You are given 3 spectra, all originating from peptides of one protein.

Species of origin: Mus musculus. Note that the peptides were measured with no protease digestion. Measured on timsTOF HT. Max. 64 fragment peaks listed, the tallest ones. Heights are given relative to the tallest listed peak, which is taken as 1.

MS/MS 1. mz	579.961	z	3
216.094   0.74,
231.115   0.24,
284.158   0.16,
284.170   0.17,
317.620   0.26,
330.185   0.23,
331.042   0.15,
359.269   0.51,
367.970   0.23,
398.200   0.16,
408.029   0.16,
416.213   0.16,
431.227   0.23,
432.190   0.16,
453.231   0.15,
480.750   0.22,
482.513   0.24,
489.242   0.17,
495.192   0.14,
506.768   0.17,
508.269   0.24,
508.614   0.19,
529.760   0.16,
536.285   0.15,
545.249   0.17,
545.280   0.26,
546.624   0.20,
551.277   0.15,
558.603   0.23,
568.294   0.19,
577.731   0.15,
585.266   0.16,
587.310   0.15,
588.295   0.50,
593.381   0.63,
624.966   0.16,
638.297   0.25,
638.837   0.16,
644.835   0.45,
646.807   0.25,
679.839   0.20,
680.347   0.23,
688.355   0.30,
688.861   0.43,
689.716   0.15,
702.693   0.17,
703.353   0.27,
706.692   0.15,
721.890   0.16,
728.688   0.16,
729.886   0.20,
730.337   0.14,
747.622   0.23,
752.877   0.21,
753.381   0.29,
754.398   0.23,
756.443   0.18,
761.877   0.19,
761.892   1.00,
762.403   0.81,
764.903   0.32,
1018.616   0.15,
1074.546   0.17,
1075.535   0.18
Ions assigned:
b2	216.094
y3	359.269
int(SLTN)	416.213
b4-H2O	432.190
y8^2	480.750
b5-H2O	545.280
y10^2	588.295
y5	593.381
y11^2	644.835
y12-NH3^2	679.839
y12-NH3^2 13C	680.347
y12^2	688.355
y12^2 13C	688.861
y13-H2O^2	752.877
y13-NH3^2	753.381
y6	756.443
y13^2	761.892
y9	1074.546
Possible identities:
1. SQFSLTNGM(ox)YPHKLV (99%)

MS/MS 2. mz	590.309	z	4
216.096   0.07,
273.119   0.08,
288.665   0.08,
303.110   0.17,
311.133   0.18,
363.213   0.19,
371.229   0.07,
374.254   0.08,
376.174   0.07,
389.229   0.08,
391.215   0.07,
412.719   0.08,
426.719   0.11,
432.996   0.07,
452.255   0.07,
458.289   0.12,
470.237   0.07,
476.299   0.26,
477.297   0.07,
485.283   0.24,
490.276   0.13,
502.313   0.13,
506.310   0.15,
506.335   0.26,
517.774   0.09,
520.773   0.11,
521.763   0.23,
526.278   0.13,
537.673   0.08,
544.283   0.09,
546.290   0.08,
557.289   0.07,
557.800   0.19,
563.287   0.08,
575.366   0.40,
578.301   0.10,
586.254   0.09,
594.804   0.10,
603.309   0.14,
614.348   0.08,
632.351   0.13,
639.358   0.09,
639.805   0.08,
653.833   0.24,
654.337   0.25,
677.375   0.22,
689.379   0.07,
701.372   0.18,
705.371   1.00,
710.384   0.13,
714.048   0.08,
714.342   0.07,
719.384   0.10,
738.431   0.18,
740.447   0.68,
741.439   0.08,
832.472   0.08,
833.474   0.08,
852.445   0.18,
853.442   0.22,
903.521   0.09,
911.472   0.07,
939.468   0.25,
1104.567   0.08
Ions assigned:
int(TNG)	273.119
int(NGM)	303.110
int(PHK)	363.213
b7^2	426.719
y7^2	452.255
b8^2	470.237
int(PHKL)	476.299
int(LRSQ)	485.283
b4	490.276
y4	506.335
y8^2	517.774
int(YPHK)	526.278
y9^2	546.290
int(PHKLV)	575.366
y10-NH3^2	594.804
y10^2	603.309
y11^2	653.833
y11^2 13C	654.337
a6	677.375
y12-H2O^2	701.372
b6	705.371
y12^2	710.384
y6	740.447
b7	852.445
y7	903.521
a8	911.472
b8	939.468
Possible identities:
1. GYLRSQFSLTNGMYPHKLVF (99%)

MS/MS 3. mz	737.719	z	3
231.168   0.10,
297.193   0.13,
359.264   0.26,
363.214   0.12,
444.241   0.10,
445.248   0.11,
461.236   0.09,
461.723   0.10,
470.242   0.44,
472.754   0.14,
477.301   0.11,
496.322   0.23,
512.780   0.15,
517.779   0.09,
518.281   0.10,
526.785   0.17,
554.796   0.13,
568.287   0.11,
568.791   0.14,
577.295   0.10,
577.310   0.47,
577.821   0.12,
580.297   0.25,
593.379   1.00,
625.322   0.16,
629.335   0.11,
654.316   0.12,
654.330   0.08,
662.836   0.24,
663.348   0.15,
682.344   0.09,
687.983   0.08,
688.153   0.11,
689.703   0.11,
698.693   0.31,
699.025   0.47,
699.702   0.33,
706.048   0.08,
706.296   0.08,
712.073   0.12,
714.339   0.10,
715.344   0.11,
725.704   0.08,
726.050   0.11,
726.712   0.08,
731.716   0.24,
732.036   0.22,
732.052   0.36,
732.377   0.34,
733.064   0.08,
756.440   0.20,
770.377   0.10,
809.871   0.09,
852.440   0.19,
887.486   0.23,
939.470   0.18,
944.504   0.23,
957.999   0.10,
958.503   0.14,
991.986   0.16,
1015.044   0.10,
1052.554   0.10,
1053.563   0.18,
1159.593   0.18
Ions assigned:
y2	231.168
y5^2	297.193
y3	359.264
int(PHK)	363.214
y7^2	444.241
b8-H2O^2	461.236
b8-NH3^2	461.723
b8^2	470.242
y8^2	472.754
y4	496.322
b9-H2O^2	517.779
b9-H2O^2 13C	518.281
b9^2	526.785
b10-H2O^2	568.287
b10-NH3^2	568.791
b5	577.310
y10^2	580.297
y5	593.379
b11-H2O^2	625.322
b12-NH3^2	654.316
b12^2	662.836
precursor-H2O^3	731.716
precursor-NH3^3	732.036
precursor-H2O^3 13C	732.052
y6	756.440
b7	852.440
y7	887.486
b8	939.470
y8	944.504
b9	1052.554
y10	1159.593
Possible identities:
1. GYLRSQFSLTNGMYPHKLV (99%)

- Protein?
  Large ribosomal subunit protein eL6 (Rpl6, P47911).

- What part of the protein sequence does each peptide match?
  GYLRSQFSLTNGMYPHKLV (277-295), GYLRSQFSLTNGMYPHKLVF (277-296), SQFSLTNGMYPHKLV (281-295).

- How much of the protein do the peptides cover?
  A total of 20 of 296 residues (7%).